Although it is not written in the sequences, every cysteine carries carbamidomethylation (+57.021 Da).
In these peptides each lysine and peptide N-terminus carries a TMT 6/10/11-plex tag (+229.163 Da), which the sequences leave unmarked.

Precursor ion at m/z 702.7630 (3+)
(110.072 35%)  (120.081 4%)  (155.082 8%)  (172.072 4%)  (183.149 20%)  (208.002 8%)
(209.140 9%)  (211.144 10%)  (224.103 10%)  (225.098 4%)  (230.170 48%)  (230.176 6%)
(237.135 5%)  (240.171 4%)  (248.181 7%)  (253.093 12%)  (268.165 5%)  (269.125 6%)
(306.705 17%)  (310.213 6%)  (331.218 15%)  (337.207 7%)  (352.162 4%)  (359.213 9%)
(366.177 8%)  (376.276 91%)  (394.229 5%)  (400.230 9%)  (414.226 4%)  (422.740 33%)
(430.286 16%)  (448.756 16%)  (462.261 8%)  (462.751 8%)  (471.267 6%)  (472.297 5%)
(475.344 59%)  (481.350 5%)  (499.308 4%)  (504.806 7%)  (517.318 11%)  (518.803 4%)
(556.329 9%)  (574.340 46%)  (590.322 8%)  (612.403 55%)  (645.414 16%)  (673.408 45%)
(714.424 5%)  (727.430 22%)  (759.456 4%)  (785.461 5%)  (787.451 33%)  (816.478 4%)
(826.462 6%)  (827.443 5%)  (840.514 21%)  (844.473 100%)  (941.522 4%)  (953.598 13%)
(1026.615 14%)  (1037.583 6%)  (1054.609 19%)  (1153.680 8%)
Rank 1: TVSGVNGPLVILDHVK
Match confidence: very high
PTMs: only the fixed ones; Theoretical neutral mass: 2105.2614 Da; Explained intensity: 82%; Cleavages seen: 15 of 15; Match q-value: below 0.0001; Precursor neutral mass: 2105.267 Da; Order taken from the database: none
Annotated peaks: y1 376.276, y2 475.344, y3 612.403, y3 2+ 306.705, y4 727.430, y5 840.514, y6 953.598, b1 331.218, b2 430.286, b3 517.318, b4 574.340, b5 673.408, b6 787.451, b7 844.473, b8 941.522, b9 1054.609, b10 1153.680, b3-H2O 499.308, b4-H2O 556.329, b7-H2O 826.462, b7-NH3 827.443, b9-NH3 1037.583, a5 645.414, a6 759.456, a7 816.478, a9 1026.615, int. GP 155.082, int. NG 172.072, int. PL-CO 183.149, int. HV-CO 209.140, int. PL 211.144, int. DH-CO 225.098, int. HV 237.135, int. DH 253.093, int. GPL 268.165, int. NGP 269.125, int. PLV 310.213, int. DHV 352.162, int. LDH 366.177, Imm-H 110.072, whole tag 230.170

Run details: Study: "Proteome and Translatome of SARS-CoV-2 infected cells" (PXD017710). Organism: Homo sapiens. The sample: run type: fraction series; material: cells; fraction: 6. The peptides result from digestion with trypsin. Fragment spectra were generated by HCD and measured on Q Exactive HF.